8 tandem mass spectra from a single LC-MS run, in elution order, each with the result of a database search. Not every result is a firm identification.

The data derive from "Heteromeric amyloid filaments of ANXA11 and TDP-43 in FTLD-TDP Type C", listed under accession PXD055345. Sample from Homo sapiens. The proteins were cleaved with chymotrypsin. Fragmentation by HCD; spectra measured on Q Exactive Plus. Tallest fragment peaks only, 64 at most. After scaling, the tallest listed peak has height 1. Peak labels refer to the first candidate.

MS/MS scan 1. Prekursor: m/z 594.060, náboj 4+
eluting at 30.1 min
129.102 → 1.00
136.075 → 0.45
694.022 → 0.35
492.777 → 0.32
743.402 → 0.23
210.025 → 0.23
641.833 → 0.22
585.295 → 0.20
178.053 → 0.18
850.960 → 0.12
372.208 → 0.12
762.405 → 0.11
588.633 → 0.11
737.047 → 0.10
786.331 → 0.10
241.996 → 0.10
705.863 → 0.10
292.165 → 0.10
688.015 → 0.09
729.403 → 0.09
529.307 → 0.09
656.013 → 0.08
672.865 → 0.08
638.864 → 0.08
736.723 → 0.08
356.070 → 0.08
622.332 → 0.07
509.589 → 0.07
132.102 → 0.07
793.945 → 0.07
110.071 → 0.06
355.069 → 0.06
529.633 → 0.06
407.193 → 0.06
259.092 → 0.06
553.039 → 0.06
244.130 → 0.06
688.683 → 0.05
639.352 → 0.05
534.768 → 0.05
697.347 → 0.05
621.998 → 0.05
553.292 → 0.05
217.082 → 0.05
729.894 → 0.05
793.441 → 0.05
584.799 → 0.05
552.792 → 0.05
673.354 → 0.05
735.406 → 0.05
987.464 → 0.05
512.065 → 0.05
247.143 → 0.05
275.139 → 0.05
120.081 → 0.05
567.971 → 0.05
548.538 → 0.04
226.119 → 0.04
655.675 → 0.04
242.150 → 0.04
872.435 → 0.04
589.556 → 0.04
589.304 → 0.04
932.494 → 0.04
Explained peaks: 136.075 immonium Y, 694.022 y17^3+, 743.402 y6, 850.960 y14^2+, 372.208 y6^2+, 786.331 b6, 292.165 b2, 729.403 y12^2+, 529.307 y13^3+, 656.013 y16^3+ isotope, 672.865 y11^2+, 736.723 y18^3+, 622.332 y15^3+ isotope, 132.102 y1, 793.945 y13^2+ isotope, 407.193 b3, 553.039 y18^4+ isotope, 621.998 y15^3+, 553.292 y18^4+ 2nd isotope, 793.441 y13^2+, 552.792 y18^4+, 987.464 y8, 275.139 b2-17, 655.675 y16^3+, 872.435 y7, 589.556 parent-17^4+ isotope, 589.304 parent-17^4+, 932.494 y15^2+
Proposed sequence: YKDTYN[Deamidated]KLKTKDEPQRETL selected as M+2
Reliability: very likely, 90%

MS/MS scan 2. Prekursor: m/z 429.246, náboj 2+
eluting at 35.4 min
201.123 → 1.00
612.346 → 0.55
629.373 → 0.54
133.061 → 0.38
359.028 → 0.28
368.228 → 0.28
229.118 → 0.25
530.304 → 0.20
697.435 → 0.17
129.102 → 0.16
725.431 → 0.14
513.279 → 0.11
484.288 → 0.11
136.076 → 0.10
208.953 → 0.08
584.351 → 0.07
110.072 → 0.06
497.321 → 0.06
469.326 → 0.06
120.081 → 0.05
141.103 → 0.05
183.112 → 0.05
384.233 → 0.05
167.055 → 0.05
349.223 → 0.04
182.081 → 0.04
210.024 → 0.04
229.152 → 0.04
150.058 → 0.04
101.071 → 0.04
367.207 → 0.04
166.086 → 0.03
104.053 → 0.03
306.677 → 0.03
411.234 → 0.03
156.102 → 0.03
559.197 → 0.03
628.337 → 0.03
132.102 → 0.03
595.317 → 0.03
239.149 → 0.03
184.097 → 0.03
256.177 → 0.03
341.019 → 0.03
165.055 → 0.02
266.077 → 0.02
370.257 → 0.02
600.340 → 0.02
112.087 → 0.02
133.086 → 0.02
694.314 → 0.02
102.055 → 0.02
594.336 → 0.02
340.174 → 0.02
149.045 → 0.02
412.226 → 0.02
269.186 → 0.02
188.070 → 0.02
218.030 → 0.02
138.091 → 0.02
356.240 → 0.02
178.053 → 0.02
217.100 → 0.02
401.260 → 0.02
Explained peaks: 201.123 a2, 612.346 b5, 629.373 y5, 133.061 y1, 229.118 b2, 530.304 y4, 697.435 a6, 725.431 b6, 513.279 y4-17, 484.288 b4, 584.351 a5, 497.321 internal-LVRQ, 384.233 internal-VRQ, 101.071 immonium Q, 306.677 b5^2+, 595.317 b5-17, 256.177 internal-VR, 112.087 immonium R-17, 594.336 b5-18
Proposed sequence: DLVRQIN
Reliability: near certain, 99%

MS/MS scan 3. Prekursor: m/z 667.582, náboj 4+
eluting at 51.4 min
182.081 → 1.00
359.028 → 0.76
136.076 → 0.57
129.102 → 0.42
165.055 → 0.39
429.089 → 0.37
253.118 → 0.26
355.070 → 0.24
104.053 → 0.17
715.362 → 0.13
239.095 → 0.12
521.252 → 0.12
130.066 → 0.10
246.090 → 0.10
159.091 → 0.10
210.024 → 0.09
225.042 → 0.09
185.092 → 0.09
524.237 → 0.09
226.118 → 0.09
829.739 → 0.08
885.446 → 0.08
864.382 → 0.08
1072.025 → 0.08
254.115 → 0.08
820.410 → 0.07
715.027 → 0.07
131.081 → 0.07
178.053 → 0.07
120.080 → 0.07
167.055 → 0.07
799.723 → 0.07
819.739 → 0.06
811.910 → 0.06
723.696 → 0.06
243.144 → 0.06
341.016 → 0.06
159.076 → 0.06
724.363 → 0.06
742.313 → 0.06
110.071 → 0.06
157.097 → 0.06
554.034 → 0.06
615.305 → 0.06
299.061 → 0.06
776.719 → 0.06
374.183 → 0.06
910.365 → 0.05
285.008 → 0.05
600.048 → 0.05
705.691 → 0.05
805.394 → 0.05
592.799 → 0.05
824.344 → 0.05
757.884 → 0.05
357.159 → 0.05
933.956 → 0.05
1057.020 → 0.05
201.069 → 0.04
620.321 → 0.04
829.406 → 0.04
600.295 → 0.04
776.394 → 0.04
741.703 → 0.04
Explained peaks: 182.081 y1, 136.076 immonium Y, 253.118 y2, 104.053 immonium M, 715.362 b18^3+ isotope, 521.252 b4, 246.090 b2, 159.091 immonium W, 524.237 y5, 864.382 b7, 1072.025 b18^2+, 715.027 b18^3+, 120.080 immonium F, 110.071 immonium H, 374.183 b3, 805.394 b21^3+, 757.884 b13^2+, 357.159 b3-17, 620.321 b5, 776.394 b20^3+
Proposed sequence: MNKFVEDTKKGVHQKEGWPSSAY selected as M+1
Reliability: very likely, 90%

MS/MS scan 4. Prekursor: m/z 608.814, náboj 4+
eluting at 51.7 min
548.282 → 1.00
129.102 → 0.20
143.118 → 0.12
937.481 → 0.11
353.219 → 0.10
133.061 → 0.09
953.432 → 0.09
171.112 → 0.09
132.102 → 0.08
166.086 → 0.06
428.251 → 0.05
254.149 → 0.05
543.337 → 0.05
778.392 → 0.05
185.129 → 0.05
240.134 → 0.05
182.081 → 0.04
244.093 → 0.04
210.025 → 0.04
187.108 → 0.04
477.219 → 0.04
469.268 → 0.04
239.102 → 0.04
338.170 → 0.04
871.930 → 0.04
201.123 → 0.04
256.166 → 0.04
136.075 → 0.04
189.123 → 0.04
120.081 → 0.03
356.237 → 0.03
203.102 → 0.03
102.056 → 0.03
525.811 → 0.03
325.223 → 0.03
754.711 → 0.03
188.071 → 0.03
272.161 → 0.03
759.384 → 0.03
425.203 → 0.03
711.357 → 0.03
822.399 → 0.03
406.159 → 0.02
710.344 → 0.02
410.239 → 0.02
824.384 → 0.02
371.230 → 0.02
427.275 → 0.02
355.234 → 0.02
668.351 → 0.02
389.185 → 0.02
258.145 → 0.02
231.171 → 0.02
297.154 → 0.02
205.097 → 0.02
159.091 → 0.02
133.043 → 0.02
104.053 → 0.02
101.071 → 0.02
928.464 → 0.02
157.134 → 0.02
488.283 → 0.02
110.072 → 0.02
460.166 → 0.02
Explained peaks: 143.118 a2, 937.481 y17^2+, 171.112 b2, 132.102 y1, 543.337 y9^2+, 778.392 y21^3+, 102.056 immonium E, 754.711 y20^3+, 759.384 y13^2+, 710.344 b7-17, 231.171 y2, 104.053 immonium M, 928.464 y17-18^2+
Proposed sequence: VAMEKPASTN[Deamidated]SDDVRDEKVKVL
Reliability: likely, 80%

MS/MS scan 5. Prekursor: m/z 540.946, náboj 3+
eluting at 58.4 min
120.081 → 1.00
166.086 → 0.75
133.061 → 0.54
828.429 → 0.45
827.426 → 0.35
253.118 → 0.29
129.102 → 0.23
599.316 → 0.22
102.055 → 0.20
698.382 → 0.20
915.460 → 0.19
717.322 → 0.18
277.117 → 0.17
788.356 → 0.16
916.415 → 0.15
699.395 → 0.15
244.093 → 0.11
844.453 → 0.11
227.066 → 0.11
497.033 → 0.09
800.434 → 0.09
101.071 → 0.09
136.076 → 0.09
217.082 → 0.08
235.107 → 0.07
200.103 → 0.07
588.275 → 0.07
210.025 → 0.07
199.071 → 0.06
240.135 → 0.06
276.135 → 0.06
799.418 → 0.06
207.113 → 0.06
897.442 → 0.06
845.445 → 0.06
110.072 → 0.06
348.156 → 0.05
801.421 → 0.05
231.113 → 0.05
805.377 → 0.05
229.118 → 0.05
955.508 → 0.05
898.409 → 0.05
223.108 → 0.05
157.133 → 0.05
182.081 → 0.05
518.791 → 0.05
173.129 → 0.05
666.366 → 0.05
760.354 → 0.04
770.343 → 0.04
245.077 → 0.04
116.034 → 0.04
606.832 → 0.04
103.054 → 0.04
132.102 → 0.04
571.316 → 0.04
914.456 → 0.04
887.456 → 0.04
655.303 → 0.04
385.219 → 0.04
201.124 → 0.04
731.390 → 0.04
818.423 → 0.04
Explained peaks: 120.081 b2-17^2+, 133.061 y1, 827.426 b7, 599.316 b5, 102.055 immonium E, 698.382 b6, 244.093 y2-18, 348.156 internal-AFE, 518.791 b9-18^2+, 245.077 y2-17, 116.034 y1-17, 606.832 b11^2+, 571.316 b10^2+, 385.219 b3
Proposed sequence: VREVDVEKVSAFEN
Reliability: near certain, 99%

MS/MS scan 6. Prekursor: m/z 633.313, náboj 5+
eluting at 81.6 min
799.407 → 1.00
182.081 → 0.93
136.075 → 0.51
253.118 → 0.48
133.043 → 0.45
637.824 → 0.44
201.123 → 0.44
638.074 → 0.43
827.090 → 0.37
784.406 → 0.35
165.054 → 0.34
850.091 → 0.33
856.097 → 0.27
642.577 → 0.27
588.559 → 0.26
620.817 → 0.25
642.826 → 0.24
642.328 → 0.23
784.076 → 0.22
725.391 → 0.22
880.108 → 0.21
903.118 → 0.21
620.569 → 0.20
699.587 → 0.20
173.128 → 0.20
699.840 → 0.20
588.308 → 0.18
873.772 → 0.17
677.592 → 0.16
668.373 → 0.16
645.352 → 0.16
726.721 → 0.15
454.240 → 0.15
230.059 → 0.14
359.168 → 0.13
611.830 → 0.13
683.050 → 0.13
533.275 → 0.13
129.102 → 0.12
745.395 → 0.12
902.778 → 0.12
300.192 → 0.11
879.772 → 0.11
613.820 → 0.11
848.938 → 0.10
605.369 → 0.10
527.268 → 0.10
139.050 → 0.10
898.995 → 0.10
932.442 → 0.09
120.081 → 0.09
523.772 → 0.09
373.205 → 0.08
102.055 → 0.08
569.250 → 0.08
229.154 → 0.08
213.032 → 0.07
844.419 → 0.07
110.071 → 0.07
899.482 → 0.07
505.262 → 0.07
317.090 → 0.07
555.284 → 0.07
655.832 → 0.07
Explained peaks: 182.081 y1, 136.075 immonium Y, 253.118 y2, 133.043 immonium C(cam), 827.090 b22^3+, 784.406 b21^3+ isotope, 856.097 b23^3+, 784.076 b21^3+, 725.391 b13^2+, 880.108 b24^3+ isotope, 668.373 b12^2+, 645.352 b17^3+, 726.721 b19^3+, 454.240 b8^2+, 359.168 b3, 611.830 b11^2+, 683.050 b18^3+, 879.772 b24^3+, 898.995 b16^2+, 102.055 immonium E, 110.071 immonium H, 555.284 b10^2+
Proposed sequence: SRN[Deamidated]SKPVHTTILNPHIHLMGDESAC[Carbamidomethyl]IAY
Reliability: very likely, 90%

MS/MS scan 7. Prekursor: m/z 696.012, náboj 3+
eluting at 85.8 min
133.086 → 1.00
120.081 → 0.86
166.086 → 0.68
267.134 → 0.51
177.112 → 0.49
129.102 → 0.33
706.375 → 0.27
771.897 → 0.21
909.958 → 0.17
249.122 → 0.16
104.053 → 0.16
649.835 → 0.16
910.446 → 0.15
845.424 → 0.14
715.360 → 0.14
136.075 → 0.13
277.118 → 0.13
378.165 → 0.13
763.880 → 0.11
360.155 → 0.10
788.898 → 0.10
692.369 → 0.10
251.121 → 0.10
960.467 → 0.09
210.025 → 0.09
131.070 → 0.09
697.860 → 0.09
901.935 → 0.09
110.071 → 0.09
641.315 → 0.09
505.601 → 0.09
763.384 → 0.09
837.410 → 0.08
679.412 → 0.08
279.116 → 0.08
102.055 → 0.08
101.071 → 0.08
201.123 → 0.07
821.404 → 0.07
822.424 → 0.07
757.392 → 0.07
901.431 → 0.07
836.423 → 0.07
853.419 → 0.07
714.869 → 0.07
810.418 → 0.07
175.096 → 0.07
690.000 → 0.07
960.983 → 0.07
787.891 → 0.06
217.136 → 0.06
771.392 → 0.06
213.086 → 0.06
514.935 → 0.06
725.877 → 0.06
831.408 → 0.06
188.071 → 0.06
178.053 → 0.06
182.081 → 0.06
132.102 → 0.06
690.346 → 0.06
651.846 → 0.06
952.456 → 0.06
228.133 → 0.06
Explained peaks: 120.081 immonium F, 166.086 y1, 267.134 y2, 706.375 b12^2+, 771.897 b13^2+, 909.958 b15^2+, 249.122 y2-18, 104.053 immonium M, 649.835 b11^2+, 845.424 b14^2+, 277.118 internal-FE, 378.165 y3-18, 763.880 b13-17^2+ isotope, 251.121 internal-MF-28, 960.467 b16^2+, 697.860 b12-17^2+, 901.935 b15-17^2+ isotope, 641.315 b11-17^2+, 763.384 b13-17^2+, 279.116 internal-MF, 102.055 immonium E, 101.071 immonium Q, 901.431 b15-17^2+, 836.423 b14-18^2+, 810.418 b7, 690.000 parent-17^3+
Proposed sequence: NPKANREKMTQIMFETF selected as M+1
Reliability: very likely, 90%

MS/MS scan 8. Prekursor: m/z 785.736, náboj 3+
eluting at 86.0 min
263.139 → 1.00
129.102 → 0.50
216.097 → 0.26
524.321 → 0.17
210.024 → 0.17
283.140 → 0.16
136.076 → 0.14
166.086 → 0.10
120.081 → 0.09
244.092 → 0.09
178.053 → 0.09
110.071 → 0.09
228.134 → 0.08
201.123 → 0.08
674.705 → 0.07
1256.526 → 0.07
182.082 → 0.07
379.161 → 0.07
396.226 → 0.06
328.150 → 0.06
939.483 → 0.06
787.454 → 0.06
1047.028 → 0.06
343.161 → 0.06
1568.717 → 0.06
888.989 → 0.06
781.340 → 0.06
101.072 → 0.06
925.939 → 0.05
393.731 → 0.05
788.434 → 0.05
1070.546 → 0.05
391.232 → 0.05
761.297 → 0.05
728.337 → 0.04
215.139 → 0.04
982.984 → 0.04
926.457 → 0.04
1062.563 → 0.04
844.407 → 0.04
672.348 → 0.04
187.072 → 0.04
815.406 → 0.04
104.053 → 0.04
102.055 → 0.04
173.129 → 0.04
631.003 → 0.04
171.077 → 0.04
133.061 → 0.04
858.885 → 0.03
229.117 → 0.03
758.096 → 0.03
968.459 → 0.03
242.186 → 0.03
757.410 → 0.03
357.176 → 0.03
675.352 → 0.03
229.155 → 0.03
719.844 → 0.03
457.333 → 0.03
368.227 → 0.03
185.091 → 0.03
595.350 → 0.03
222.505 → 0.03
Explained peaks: 263.139 y2, 216.097 b2, 136.076 immonium Y, 166.086 y1, 120.081 immonium F, 1256.526 b11, 379.161 b3, 1047.028 b19^2+, 888.989 y16^2+, 1070.546 y19^2+, 391.232 y3, 728.337 b13^2+, 982.984 b18^2+, 102.055 immonium E
Proposed sequence: TNYEAGKDDYVKALPGQ[Deamidated]LKPF
Reliability: toss-up, 60%
Alternative assignments: TNYEAGKDDYVKALPGQLKPF selected as M+1 [long shot, 5%]
A deamidated peptide is hard to tell from a heavier isotope of the unmodified one.